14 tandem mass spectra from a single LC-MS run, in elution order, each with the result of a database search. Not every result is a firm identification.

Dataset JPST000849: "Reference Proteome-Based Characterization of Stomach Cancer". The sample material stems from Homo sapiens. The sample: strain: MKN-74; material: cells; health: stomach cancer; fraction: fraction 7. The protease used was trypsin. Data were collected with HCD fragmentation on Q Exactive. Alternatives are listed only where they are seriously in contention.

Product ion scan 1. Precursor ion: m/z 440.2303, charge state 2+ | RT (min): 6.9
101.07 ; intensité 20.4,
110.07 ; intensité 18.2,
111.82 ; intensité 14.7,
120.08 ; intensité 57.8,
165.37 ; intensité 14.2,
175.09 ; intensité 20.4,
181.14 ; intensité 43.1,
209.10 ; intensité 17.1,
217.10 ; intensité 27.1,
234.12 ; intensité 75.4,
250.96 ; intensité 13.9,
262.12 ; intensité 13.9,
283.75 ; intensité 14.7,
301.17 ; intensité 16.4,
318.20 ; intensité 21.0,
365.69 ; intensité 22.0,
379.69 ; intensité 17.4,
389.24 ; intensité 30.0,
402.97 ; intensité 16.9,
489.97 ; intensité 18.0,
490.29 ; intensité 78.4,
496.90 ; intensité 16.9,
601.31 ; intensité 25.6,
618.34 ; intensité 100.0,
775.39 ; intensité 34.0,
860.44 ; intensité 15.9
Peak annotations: y1 at 181.14, y2 at 318.20, y3 at 389.24, y4 at 490.29, y5 at 618.34, b2 at 262.12, y5-17 at 601.31, a2 at 234.12, internal AH at 209.10, imm(Q) at 101.07, imm(H) at 110.07, imm(F) at 120.08
Call: NFQTAHR[+6.0201] - confident
Monoisotopic mass: 878.4454 Da
Error: +0.7 ppm
Protein match: PC4 and SFRS1-interacting protein (PSIP1, O75475)
Residues: 293-299
Organism: Homo sapiens

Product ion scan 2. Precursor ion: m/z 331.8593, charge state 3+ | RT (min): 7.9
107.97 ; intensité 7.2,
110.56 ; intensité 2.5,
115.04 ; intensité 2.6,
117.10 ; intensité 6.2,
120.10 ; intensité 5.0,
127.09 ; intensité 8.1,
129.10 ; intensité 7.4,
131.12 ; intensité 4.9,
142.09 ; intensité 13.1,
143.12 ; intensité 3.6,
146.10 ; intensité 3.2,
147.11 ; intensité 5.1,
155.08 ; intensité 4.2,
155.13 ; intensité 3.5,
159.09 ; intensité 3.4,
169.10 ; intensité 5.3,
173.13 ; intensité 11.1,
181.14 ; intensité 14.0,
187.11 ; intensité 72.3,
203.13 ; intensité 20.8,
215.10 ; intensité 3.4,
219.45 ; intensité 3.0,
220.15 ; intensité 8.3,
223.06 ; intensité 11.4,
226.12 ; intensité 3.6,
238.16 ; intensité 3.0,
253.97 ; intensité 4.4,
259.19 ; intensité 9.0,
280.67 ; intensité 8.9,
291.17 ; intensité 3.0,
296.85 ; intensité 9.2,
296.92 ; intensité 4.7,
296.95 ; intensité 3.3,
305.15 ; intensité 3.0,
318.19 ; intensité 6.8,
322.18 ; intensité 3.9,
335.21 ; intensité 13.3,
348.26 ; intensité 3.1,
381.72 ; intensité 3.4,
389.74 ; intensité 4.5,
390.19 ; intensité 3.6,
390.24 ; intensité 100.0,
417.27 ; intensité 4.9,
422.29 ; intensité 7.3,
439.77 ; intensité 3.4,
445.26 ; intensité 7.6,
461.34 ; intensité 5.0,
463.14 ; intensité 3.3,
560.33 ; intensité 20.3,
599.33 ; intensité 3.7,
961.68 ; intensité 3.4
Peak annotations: y1 at 181.14, y2 at 238.16, y3 at 335.21, y5 at 560.33, y5^2+ at 280.67, y7^2+ at 390.24, y8^2+ at 439.77, b2 at 215.10, y2-18 at 220.15, y3-17 at 318.19, y4-18 at 445.26, y7-17^2+ at 381.72, a2 at 187.11, internal PG-28 at 127.09, internal PG at 155.08, internal PQ at 226.12
Call: DVGR[+6.0201]PQPGR[+6.0201] - confident
Monoisotopic mass: 992.5554 Da
Error: +0.6 ppm
Protein match: Transgelin-2 (TAGLN2, P37802)
Residues: 41-49
Organism: Homo sapiens

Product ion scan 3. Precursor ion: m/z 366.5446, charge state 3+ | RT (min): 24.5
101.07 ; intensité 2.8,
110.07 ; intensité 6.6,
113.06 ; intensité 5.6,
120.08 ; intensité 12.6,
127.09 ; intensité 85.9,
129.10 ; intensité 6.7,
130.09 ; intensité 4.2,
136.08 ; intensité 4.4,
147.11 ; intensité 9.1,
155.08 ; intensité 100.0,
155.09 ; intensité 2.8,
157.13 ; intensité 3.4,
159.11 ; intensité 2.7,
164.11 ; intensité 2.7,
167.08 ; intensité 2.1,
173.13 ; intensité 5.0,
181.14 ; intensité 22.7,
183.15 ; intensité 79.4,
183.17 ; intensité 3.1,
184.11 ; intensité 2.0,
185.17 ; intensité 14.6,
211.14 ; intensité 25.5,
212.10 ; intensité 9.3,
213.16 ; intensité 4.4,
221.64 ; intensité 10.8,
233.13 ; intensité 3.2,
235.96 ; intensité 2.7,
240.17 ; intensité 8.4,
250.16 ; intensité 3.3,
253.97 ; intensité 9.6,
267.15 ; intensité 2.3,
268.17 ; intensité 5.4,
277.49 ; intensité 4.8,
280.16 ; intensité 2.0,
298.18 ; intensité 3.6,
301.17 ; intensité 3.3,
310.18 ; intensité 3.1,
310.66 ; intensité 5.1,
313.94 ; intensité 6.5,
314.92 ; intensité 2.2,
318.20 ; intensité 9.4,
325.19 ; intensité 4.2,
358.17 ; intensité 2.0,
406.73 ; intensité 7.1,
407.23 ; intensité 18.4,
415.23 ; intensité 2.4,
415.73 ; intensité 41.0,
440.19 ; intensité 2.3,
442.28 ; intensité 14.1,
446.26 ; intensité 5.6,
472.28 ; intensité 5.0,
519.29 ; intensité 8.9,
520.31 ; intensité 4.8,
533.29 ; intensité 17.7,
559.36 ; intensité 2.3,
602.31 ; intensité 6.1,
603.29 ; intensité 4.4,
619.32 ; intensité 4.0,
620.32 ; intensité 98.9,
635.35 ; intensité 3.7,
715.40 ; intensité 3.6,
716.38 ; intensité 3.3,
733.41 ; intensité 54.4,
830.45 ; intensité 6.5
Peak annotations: y1 at 181.14, y2 at 318.20, y3 at 446.26, y4 at 533.29, y4^2+ at 267.15, y5 at 620.32, y5^2+ at 310.66, y6 at 733.41, y7^2+ at 415.73, y7^3+ at 277.49, y8^2+ at 472.28, b2 at 155.08, b3 at 268.17, y1-17 at 164.11, y2-17 at 301.17, y5-18 at 602.31, y5-17 at 603.29, y6-18 at 715.40, y6-17 at 716.38, y7-18^2+ at 406.73, b3-18 at 250.16, a2 at 127.09, a3 at 240.17, internal PL-28 at 183.15, internal PL at 211.14, internal PLS-18 at 280.16, internal PLS at 298.18, internal SSQH at 440.19, imm(Q) at 101.07, imm(H) at 110.07
Call: GPLPLSSQHR[+6.0201] - confident
Monoisotopic mass: 1096.6085 Da
Error: +3.2 ppm
Protein match: Matrin-3 (MATR3, P43243)
Residues: 93-102
Organism: Homo sapiens

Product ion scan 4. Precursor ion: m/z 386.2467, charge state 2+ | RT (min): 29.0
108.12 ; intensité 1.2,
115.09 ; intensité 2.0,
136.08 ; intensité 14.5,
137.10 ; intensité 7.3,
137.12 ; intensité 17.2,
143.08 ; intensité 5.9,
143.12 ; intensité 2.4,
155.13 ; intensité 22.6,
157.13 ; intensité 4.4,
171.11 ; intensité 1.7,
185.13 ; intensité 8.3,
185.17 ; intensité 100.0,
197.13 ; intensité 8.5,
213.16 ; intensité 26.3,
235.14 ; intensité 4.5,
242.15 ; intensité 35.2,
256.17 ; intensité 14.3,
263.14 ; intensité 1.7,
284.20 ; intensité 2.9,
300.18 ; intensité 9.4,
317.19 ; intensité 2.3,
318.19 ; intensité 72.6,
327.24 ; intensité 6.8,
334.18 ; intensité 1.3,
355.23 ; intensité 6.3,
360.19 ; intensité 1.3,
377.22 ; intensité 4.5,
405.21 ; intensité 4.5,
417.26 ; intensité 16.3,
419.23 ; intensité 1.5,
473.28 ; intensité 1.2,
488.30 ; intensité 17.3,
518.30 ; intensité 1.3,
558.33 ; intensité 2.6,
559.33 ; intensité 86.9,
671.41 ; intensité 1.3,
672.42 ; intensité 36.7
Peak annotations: y1 at 155.13, y2 at 318.19, y3 at 417.26, y4 at 488.30, y5 at 559.33, y6 at 672.42, b2 at 213.16, b3 at 284.20, b4 at 355.23, y1-18 at 137.12, y2-18 at 300.18, a2 at 185.17, a4 at 327.24, internal AA-28 at 115.09, internal AA at 143.08, internal AV-28 at 143.12, internal LA-28 at 157.13, internal AV at 171.11, internal LA at 185.13, internal VY-28 at 235.14, internal AAV at 242.15, internal LAA at 256.17, internal VY at 263.14, internal AVY at 334.18, internal AAVY at 405.21, imm(Y) at 136.08
Call: VLAAVYK[+8.0142] - confident
Monoisotopic mass: 770.4782 Da
Error: +0.9 ppm

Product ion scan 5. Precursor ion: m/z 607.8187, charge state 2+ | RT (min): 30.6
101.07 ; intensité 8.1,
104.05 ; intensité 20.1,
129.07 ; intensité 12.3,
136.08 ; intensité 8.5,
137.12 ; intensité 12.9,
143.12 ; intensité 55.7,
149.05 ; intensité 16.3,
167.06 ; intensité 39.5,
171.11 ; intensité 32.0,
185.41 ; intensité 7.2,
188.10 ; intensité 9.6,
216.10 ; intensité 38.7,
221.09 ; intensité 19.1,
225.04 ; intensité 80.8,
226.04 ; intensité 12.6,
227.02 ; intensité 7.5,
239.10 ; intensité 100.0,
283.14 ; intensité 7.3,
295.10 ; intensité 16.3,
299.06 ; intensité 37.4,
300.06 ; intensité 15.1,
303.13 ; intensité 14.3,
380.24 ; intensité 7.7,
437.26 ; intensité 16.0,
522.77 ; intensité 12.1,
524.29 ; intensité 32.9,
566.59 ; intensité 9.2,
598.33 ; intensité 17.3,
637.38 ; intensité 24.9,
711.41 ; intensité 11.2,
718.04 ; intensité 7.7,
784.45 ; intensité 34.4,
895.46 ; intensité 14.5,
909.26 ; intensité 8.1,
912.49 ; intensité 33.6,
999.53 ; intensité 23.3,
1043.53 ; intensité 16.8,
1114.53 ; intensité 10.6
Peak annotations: y3 at 380.24, y4 at 437.26, y5 at 524.29, y6 at 637.38, y7 at 784.45, y9 at 999.53, b2 at 216.10, b3 at 303.13, y1-18 at 137.12, a2 at 188.10, internal GPQ at 283.14, imm(Q) at 101.07
Call: TNSQFLSGPQK[+8.0142] - confident
Monoisotopic mass: 1213.6182 Da
Error: +3.8 ppm
Protein match: U3 small nucleolar RNA-associated protein 25 homolog (UTP25, Q68CQ4)
Residues: 260-270
Organism: Homo sapiens

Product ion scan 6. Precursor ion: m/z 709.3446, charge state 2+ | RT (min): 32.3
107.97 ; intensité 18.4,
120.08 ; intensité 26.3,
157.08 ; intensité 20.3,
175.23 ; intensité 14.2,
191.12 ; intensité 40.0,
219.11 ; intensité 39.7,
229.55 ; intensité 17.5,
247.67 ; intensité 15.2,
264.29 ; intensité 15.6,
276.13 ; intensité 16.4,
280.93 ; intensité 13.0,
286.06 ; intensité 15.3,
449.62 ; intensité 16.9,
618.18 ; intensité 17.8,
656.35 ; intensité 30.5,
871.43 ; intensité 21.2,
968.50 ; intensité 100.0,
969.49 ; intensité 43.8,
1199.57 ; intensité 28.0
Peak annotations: y6 at 656.35, y8 at 871.43, y12 at 1199.57, b2 at 219.11, b3 at 276.13, a2 at 191.12, imm(F) at 120.08
Call: FAGSSPSQSSMVAR[+6.0201] - probable
Monoisotopic mass: 1416.6763 Da
Error: -1.2 ppm
Protein match: Interleukin-1 receptor-associated kinase 1 (IRAK1, P51617)
Residues: 367-380
Organism: Homo sapiens

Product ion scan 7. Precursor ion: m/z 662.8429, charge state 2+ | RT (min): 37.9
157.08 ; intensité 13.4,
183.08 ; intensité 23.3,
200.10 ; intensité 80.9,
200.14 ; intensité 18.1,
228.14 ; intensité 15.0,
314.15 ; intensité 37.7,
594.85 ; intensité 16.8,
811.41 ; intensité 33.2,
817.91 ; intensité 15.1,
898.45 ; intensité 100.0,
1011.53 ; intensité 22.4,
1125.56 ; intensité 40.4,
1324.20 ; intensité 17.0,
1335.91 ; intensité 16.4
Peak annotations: y7 at 811.41, y8 at 898.45, y9 at 1011.53, y10 at 1125.56, b2 at 200.10, b3 at 314.15, b2-17 at 183.08
Call: AQNISSNANMLR[+6.0201] - probable
Monoisotopic mass: 1323.6661 Da
Error: +3.9 ppm
Protein match: Cytoskeleton-associated protein 5 (CKAP5, Q14008)
Residues: 1442-1453
Organism: Homo sapiens

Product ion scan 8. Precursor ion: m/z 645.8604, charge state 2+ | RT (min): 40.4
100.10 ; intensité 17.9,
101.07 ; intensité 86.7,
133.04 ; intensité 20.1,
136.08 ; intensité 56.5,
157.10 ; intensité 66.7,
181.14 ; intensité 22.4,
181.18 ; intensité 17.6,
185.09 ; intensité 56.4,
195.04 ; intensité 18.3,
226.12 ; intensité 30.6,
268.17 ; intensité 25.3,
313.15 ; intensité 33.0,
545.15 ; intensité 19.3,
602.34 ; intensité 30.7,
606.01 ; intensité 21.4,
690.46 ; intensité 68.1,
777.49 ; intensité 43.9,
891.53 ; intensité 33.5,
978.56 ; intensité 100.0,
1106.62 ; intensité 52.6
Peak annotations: y1 at 181.14, y2 at 268.17, y6 at 690.46, y7 at 777.49, y8 at 891.53, y9 at 978.56, y10 at 1106.62, y11^2+ at 602.34, b2 at 185.09, b3 at 313.15, a2 at 157.10, internal PQ at 226.12, imm(Q) at 101.07
Call: SPQSNSPVLLSR[+6.0201] - confident
Monoisotopic mass: 1289.7035 Da
Error: +2.1 ppm
Protein match: Abasic site processing protein HMCES (HMCES, Q96FZ2)
Residues: 45-56
Organism: Homo sapiens

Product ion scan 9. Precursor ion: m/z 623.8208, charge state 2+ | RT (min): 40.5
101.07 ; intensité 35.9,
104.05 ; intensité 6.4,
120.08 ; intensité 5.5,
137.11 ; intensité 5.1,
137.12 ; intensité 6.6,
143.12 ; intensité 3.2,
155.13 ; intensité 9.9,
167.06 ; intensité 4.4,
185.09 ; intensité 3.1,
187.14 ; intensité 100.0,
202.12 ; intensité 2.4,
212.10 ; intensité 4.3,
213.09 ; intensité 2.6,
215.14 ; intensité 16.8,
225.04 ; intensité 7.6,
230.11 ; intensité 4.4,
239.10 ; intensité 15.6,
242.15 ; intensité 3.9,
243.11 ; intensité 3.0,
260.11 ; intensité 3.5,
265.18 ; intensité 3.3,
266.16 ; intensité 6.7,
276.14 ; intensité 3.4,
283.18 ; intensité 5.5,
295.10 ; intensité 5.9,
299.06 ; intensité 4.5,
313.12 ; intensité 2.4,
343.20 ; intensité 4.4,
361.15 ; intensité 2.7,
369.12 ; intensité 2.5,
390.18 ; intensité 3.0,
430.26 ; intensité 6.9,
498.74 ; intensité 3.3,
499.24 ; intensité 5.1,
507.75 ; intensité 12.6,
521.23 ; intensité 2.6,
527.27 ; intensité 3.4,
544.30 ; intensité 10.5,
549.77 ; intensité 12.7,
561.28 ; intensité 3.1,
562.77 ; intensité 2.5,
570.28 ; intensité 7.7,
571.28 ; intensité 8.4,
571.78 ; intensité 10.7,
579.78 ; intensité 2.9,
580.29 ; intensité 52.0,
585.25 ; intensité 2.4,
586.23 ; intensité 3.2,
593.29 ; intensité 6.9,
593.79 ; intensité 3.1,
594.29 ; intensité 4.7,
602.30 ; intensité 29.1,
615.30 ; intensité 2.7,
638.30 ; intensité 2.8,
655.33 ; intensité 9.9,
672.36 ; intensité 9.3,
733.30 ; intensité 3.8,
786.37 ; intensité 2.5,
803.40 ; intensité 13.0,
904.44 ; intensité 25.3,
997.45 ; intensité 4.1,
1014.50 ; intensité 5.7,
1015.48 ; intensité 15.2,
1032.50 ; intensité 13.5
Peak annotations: y1 at 155.13, y2 at 283.18, y3 at 430.26, y4 at 544.30, y5 at 672.36, y6 at 803.40, y7 at 904.44, y8 at 1032.50, b2 at 215.14, b3 at 343.20, y1-18 at 137.12, y2-18 at 265.18, y2-17 at 266.16, y4-17 at 527.27, y5-17 at 655.33, y6-17 at 786.37, y8-18 at 1014.50, y8-17 at 1015.48, y8-18^2+ at 507.75, a2 at 187.14, parent-17^2+ at 615.30, internal QT-28 at 202.12, internal QT-18 at 212.10, internal QT at 230.11, internal LQ at 242.15, internal QN at 243.11, internal MQ at 260.11, internal FQ at 276.14, internal QTM at 361.15, internal QNF at 390.18, imm(Q) at 101.07, imm(M) at 104.05, imm(F) at 120.08
Call: TLQTMQNFQK[+8.0142] - confident
Monoisotopic mass: 1245.6267 Da
Error: +0.3 ppm
Protein match: Charged multivesicular body protein 2b (CHMP2B, Q9UQN3)
Residues: 121-130
Organism: Homo sapiens

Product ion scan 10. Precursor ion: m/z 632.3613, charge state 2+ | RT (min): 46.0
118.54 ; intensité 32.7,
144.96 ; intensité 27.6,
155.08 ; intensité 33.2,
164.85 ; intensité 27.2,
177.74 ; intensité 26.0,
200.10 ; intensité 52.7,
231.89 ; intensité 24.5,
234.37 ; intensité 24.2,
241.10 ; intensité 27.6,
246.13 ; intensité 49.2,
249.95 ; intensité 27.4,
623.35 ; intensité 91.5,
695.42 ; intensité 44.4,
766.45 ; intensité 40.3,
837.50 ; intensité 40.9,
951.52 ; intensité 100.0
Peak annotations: y6 at 695.42, y7 at 766.45, y8 at 837.50, y9 at 951.52, b2 at 200.10, parent-18^2+ at 623.35
Call: QAINAALTQATR[+6.0201] - probable
Monoisotopic mass: 1262.7038 Da
Error: +3.3 ppm
Protein match: Cadherin-related family member 2 (CDHR2, Q9BYE9)
Residues: 1065-1076
Organism: Homo sapiens

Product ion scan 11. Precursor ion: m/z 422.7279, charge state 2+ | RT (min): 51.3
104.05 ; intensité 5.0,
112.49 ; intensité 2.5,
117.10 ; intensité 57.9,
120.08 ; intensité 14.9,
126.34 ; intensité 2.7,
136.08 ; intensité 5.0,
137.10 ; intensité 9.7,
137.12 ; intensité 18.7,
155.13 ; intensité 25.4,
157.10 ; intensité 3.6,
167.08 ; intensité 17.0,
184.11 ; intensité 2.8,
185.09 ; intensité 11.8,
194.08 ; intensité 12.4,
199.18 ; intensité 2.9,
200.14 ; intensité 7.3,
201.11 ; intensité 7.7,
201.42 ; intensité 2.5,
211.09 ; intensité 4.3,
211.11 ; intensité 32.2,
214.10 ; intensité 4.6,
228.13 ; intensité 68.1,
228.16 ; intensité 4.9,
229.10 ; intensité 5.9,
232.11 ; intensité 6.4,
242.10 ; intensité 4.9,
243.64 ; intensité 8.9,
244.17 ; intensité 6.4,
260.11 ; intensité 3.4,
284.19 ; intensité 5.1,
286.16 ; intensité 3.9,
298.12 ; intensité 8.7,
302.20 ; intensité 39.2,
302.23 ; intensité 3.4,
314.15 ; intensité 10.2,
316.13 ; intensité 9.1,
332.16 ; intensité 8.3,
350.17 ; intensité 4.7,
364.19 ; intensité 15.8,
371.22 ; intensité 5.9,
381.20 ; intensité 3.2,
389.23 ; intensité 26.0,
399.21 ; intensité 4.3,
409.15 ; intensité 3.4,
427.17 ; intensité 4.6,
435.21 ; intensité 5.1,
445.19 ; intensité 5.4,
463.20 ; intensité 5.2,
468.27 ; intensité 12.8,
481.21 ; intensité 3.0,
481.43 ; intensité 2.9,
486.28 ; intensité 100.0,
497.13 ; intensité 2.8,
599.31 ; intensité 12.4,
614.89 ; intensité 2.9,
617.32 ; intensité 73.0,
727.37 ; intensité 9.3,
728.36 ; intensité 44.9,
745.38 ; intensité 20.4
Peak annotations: y1 at 155.13, y2 at 302.20, y3 at 389.23, y4 at 486.28, y4^2+ at 243.64, y5 at 617.32, y6 at 745.38, b2 at 228.13, y1-18 at 137.12, y2-18 at 284.19, y3-18 at 371.22, y4-18 at 468.27, y5-18 at 599.31, y6-18 at 727.37, y6-17 at 728.36, y6-18^2+ at 364.19, b2-17 at 211.11, a2 at 200.14, internal PS-28 at 157.10, internal PS-18 at 167.08, internal PS at 185.09, internal MP-28 at 201.11, internal MP at 229.10, internal QM-28 at 232.11, internal QM at 260.11, internal MPS-18 at 298.12, internal PSF-18 at 314.15, internal MPS at 316.13, internal PSF at 332.16, internal MPSF at 463.20, imm(M) at 104.05, imm(F) at 120.08
Call: VQMPSFK[+8.0142] - confident
Monoisotopic mass: 843.4404 Da
Error: +1.0 ppm
Protein match: Protein AHNAK2 (AHNAK2, Q8IVF2)
Organism: Homo sapiens

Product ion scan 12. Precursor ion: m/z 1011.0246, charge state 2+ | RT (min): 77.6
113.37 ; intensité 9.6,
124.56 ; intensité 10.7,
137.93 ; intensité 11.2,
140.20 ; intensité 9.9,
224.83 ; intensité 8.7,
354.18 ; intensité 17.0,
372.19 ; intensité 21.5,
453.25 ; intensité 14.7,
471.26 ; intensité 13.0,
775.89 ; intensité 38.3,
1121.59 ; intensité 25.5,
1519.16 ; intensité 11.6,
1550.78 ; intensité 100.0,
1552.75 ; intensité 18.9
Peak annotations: y13 at 1121.59, y18 at 1550.78, y18^2+ at 775.89, b5 at 372.19, b6 at 471.26, b5-18 at 354.18
Call: GSVGAVPSGTSPGGVATTAAAGSR[+6.0201] - possible

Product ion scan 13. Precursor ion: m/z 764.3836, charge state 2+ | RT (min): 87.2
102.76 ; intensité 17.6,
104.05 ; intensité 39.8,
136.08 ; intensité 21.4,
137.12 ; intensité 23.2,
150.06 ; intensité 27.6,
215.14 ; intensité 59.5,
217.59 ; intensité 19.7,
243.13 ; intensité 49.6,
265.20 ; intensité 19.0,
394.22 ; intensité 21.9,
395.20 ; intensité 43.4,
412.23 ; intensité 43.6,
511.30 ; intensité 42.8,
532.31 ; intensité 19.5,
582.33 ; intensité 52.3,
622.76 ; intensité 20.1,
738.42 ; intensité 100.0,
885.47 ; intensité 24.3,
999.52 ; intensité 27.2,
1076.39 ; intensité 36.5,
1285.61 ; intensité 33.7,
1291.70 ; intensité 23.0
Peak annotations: y3 at 412.23, y4 at 511.30, y5 at 582.33, y7 at 738.42, y9 at 999.52, y12 at 1285.61, b2 at 243.13, y1-18 at 137.12, y3-18 at 394.22, y3-17 at 395.20, a2 at 215.14
Call: IEDGNNFGVAVQEK[+8.0142] - probable
Monoisotopic mass: 1526.7456 Da
Error: +4.6 ppm
Protein match: Proteasome activator complex subunit 1 (PSME1, Q06323)
Residues: 142-155
Organism: Homo sapiens

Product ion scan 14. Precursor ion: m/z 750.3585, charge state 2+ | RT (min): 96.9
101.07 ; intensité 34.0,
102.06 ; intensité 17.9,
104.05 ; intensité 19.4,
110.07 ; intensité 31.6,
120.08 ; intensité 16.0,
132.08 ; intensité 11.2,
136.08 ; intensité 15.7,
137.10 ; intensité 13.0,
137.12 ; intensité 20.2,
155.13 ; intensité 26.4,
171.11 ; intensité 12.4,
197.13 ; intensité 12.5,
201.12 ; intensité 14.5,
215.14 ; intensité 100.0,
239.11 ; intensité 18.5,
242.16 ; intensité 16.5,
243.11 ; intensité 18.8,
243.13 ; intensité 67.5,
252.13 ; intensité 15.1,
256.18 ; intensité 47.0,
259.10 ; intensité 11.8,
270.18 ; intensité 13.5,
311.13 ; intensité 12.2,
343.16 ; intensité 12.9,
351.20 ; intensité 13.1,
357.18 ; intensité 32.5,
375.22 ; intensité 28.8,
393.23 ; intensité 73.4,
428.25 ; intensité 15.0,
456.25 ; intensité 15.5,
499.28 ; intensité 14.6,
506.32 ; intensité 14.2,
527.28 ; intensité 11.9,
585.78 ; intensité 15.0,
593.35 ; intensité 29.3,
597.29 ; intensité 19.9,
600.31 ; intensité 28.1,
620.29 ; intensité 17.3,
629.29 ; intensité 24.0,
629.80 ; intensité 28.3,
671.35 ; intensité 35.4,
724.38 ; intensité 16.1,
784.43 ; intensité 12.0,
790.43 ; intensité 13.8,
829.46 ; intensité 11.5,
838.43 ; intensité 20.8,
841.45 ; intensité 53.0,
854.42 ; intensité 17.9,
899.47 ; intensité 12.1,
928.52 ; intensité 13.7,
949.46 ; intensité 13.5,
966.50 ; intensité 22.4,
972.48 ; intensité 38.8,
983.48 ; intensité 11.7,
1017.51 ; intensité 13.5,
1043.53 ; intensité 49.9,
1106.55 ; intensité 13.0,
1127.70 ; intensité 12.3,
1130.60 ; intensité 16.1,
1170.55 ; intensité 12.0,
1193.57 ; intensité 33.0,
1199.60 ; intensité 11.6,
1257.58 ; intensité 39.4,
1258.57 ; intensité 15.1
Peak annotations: y1 at 155.13, y2 at 256.18, y3 at 393.23, y4 at 506.32, y5 at 593.35, y6 at 724.38, y7 at 838.43, y8 at 966.50, y10 at 1170.55, y10^2+ at 585.78, y11 at 1257.58, y11^2+ at 629.29, b2 at 243.13, y1-18 at 137.12, y3-18 at 375.22, y8-17 at 949.46, y10-64 at 1106.55, y11-64^2+ at 597.29, y11-18^2+ at 620.29, a2 at 215.14, internal SI at 201.12, internal HT at 239.11, internal QN at 243.11, imm(Q) at 101.07, imm(E) at 102.06, imm(M) at 104.05, imm(H) at 110.07, y11^2+ M+1 at 629.80
Call: LESGM[+15.9949]QNMSIHTK[+8.0142] - confident
Monoisotopic mass: 1498.6999 Da
Error: +1.7 ppm
Protein match: Keratin, type II cytoskeletal 8 (KRT8, P05787)
Residues: 402-414
Organism: Homo sapiens